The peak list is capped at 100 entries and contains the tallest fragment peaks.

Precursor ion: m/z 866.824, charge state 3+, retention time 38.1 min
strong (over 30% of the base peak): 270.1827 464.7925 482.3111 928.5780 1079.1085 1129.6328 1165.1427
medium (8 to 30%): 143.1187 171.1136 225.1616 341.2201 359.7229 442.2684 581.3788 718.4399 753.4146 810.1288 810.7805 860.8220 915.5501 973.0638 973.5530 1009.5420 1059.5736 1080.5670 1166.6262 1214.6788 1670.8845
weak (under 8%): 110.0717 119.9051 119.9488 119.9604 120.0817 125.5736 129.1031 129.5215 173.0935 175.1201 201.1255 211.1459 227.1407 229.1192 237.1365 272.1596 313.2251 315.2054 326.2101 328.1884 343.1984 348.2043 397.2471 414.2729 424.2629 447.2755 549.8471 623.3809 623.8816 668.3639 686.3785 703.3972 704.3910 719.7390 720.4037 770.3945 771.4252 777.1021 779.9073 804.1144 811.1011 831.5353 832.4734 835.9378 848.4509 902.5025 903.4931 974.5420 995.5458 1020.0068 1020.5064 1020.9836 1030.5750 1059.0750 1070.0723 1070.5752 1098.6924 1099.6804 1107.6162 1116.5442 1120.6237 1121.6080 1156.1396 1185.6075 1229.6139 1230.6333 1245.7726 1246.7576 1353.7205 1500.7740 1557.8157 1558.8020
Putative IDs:
1) GLVATPDDVRETVFGLPLHVPPLR - near certain
Theoretical neutral mass: 2597.4330 Da | Explained intensity: 75% | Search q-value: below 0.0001 | Protein match: Glycerol-3-phosphate dehydrogenase (DEACI_1302, A0A8S0W7E1) | Organism: Acididesulfobacillus acetoxydans | Measured neutral mass: 2597.450 Da | Stretches of unproven order: G1-L2, V9-V13
What each peak is: imm(H) 110.0717, imm(F) 120.0817, a2 143.1187, b2 171.1136, int(AT) 173.0935, y1 175.1201, int(TV) 201.1255, int(LP) 211.1459, int(HV) 237.1365, b3 270.1827, int(VAT) 272.1596, a4 313.2251, b4 341.2201, int(PLH) 348.2043, y6 2+ 359.7229, a5 414.2729, b5-H2O 424.2629, b5 442.2684, int(PLHV) 447.2755, y8 2+ 464.7925, y4 482.3111, y10 2+ 549.8471, y5 581.3788, y11 2+ 623.3809, y11 2+ M+1 623.8816, y6 718.4399, b15-H2O 2+ 770.3945, y21 3+ 777.1021, y7 831.5353, b16 2+ 835.9378, precursor-H2O 3+ 860.8220, y16 2+ 915.5501, y8 928.5780, y17 2+ 973.0638, b19 2+ 1009.5420, y18 2+ 1030.5750, b20 2+ 1059.0750, b20 2+ M+1 1059.5736, y19-NH3 2+ 1070.5752, y19 2+ 1079.1085, y10 1098.6924, b21 2+ 1107.6162, y20-H2O 2+ 1120.6237, y20 2+ 1129.6328, b22 2+ 1156.1396, y21 2+ 1165.1427, y22 2+ 1214.6788, b13 1353.7205, b14 1500.7740, b15 1557.8157, b16 1670.8845

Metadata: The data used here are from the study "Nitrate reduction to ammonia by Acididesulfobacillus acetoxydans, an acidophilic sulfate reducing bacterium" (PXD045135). Sample origin: Acididesulfobacillus acetoxydans. Conditions of this sample: strain: DSM 29876; material: cells; medium: anoxic basal medium with glycerol and yeast extract; time: mid-exponential phase; treatment: nitrate as electron acceptor (20 mM nitrate). Proteins were cut into peptides with trypsin. Mass spectrometer: Orbitrap Exploris 480. Fragmentation method: HCD.